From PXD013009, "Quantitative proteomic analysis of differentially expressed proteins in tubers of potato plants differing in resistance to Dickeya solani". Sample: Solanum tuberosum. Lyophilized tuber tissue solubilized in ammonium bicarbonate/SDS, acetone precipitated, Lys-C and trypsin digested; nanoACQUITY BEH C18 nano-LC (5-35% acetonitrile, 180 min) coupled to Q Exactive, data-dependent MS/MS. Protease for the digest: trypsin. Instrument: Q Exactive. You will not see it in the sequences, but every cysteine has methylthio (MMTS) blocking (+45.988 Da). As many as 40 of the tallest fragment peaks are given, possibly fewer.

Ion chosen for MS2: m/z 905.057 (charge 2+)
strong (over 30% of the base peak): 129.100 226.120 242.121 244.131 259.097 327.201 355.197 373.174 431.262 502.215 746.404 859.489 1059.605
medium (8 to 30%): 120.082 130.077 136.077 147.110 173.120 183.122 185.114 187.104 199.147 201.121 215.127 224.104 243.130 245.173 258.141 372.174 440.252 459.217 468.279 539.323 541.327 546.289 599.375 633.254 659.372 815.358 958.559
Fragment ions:
599.38,y6
539.32,b6-H2O
440.25,b5-H2O
258.14,b3
Candidates, best first:
#1 SGIVTVIKDALIPSGIII - tentative
Observed mass: 1808.099 Da